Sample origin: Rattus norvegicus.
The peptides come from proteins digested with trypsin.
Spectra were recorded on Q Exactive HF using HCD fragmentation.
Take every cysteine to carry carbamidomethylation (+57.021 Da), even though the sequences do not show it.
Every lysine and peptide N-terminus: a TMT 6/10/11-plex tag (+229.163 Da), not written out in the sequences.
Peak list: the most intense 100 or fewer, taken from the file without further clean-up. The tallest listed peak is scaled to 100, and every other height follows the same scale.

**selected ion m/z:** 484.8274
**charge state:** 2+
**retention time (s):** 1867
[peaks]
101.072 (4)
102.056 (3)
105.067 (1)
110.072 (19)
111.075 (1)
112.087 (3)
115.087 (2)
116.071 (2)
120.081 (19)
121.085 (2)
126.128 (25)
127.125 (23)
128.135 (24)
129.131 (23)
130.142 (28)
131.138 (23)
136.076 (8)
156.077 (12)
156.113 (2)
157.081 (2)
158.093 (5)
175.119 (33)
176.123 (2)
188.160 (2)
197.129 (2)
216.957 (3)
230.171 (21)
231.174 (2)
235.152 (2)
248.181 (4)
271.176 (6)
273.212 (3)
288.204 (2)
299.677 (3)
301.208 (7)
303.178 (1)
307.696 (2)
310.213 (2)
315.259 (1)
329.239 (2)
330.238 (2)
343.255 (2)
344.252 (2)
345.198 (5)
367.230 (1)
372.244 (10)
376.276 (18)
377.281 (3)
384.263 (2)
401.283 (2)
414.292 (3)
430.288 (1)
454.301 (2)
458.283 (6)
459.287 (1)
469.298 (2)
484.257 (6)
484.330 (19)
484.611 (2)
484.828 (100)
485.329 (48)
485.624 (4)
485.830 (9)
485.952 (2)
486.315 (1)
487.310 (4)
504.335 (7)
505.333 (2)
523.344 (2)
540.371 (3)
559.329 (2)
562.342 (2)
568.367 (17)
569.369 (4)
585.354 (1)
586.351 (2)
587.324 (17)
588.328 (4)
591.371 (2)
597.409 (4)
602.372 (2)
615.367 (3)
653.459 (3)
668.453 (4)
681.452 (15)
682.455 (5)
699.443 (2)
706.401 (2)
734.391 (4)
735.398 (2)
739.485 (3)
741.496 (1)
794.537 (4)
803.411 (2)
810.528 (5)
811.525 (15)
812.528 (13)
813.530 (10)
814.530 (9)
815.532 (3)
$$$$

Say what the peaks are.
175.119 y1 +R | 288.204 y2 +L | 597.409 y5 +PVL | 668.453 y6 +A | 301.208 b1 +A | 372.244 b2 +A | 469.298 b3 +P | 568.367 b4 +V | 681.452 b5 +L | 794.537 b6 +L | 158.093 y1-NH3 | 271.176 y2-NH3 | 384.263 y3-NH3 | 273.212 a1 | 344.252 a2 | 540.371 a4 | 653.459 a5 | 484.828 precursor(2+) | 310.213 internal PVL | 112.087 imm R-NH3 | 230.171 intact tag | 126.128 tag reporter | 127.125 tag reporter | 128.135 tag reporter | 129.131 tag reporter | 130.142 tag reporter | 131.138 tag reporter | 176.123 y1 iso1 | 231.174 intact tag iso1 | 485.329 precursor(2+) iso1 | 485.830 precursor(2+) iso2 | 569.369 b4 iso1 | 682.455 b5 iso1

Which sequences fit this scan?
AAPVLLR [99%]

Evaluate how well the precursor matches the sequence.
Theoretical m/z = 484.8263, thus error = +2.2 ppm.

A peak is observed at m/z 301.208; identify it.
That's b1 at m/z 301.208, in other words the first residue (A), charge 1+.